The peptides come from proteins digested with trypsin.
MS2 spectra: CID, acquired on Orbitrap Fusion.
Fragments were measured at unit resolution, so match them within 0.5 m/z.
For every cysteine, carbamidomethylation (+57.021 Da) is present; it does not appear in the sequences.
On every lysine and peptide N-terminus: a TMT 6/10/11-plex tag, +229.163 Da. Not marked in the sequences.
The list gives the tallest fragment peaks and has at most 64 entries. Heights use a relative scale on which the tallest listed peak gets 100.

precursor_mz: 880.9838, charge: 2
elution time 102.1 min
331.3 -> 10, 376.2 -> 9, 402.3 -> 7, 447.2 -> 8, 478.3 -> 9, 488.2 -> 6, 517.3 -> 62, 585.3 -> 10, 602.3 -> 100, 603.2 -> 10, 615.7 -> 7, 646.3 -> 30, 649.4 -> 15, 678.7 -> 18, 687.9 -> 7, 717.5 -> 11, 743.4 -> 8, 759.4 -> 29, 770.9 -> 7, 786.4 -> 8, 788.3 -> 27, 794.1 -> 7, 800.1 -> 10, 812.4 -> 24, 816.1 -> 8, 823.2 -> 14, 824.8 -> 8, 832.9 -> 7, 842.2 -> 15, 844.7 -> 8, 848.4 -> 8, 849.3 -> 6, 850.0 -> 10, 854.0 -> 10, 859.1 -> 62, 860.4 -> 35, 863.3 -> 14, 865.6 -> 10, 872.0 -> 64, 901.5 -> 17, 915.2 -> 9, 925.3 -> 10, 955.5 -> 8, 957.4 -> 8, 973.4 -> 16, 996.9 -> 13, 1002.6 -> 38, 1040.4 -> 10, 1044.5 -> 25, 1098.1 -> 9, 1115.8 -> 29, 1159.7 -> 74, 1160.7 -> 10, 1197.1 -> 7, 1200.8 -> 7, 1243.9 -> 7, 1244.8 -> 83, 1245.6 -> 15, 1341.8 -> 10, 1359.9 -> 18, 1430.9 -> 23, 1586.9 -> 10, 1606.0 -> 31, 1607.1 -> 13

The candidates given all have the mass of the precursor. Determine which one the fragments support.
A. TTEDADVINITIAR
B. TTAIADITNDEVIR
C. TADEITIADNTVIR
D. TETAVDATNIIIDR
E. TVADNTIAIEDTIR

It is C, TADEITIADNTVIR.

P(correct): 99%
Assignments:
- 331.3: b1
- 402.3: b2
- 488.2: y4
- 517.3: b3
- 585.3: y5-NH3
- 602.3: y5
- 603.2: y5 13C
- 646.3: b4
- 717.5: y6
- 759.4: b5
- 788.3: y7
- 860.4: b6
- 872.0: prec-H2O²⁺
- 901.5: y8
- 955.5: b7-H2O
- 973.4: b7
- 1002.6: y9
- 1044.5: b8
- 1115.8: y10
- 1159.7: b9
- 1160.7: b9 13C
- 1244.8: y11
- 1245.6: y11 13C
- 1359.9: y12
- 1430.9: y13
- 1586.9: b13